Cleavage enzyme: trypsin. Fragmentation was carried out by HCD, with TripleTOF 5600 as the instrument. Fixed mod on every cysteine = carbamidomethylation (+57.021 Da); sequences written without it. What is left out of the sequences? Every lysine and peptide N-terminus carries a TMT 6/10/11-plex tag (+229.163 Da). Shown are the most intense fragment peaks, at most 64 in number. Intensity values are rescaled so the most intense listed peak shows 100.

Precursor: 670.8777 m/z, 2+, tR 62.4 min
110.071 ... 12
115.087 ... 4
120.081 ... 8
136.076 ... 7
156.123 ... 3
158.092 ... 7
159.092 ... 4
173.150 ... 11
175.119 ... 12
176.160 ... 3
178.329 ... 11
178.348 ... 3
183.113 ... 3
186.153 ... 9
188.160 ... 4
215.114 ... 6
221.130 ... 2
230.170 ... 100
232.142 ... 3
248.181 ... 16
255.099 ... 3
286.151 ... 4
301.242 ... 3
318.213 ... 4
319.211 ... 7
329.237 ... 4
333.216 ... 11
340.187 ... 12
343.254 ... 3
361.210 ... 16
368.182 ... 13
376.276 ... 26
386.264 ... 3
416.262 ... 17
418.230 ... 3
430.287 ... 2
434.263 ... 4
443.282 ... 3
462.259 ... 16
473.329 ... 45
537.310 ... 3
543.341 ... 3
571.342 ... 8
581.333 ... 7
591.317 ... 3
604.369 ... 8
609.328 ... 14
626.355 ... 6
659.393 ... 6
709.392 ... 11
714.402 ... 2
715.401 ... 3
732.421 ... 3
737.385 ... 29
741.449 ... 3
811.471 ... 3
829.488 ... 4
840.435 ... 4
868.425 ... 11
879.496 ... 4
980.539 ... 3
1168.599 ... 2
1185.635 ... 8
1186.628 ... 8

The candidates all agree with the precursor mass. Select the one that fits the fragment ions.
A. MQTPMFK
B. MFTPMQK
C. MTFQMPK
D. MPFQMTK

MTFQMPK, choice C. How many b and y ions does each candidate match? 3 for A, 5 for B, 11 for C and 3 for D.

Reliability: 99%
What each peak is: {"120.081": "immonium F", "230.170": "cleaved tag", "333.216": "a1+", "361.210": "b1+", "376.276": "y1+", "434.263": "a2+", "462.259": "b2+", "473.329": "y2+", "581.333": "a3+", "591.317": "b3-H2O+", "604.369": "y3+", "609.328": "b3+", "709.392": "a4+", "715.401": "y4-NH3+", "732.421": "y4+", "737.385": "b4+", "840.435": "a5+", "868.425": "b5+", "879.496": "y5+", "980.539": "y6+"}